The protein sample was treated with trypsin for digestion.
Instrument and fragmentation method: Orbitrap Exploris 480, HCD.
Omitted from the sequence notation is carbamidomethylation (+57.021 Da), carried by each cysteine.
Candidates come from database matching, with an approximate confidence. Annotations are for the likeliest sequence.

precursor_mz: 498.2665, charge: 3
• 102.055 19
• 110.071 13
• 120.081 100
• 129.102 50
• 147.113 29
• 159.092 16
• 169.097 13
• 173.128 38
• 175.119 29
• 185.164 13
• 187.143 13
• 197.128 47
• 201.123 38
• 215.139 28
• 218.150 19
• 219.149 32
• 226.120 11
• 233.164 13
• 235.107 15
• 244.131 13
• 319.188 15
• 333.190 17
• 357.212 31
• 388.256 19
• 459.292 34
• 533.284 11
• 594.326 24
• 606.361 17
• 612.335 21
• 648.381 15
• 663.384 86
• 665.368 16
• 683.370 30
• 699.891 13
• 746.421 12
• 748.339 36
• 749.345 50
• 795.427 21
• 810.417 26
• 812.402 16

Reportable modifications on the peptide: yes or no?
Yes. To report: oxidation on M8.

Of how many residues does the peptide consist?
Number of residues: 15.

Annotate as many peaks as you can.
147.11 = y1 +K | 218.15 = y2 +A | 388.26 = y4 +GL | 459.29 = y5 +A | 606.36 = y6 +F | 663.38 = y7 +G | 810.42 = y8 +M[+15.9949] | 244.13 = b2 +KD | 357.21 = b3 +I | 612.34 = b6 +PGT | 683.37 = b7 +A | 129.10 = y1-H2O | 201.12 = y2-NH3 | 746.42 = y8-CH4SO | 226.12 = b2-H2O | 594.33 = b6-H2O | 812.40 = b8-H2O | 120.08 = imm. F

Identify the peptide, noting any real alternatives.
- KDIPGTAM[+15.9949]GFAGLAK	almost certain

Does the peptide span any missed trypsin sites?
Missed sites: 1, after K1.

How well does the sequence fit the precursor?
Calculated m/z 498.2658 implies an error of +1.4 ppm.

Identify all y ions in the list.
y1, y2, y4, y5, y6, y7 and y8.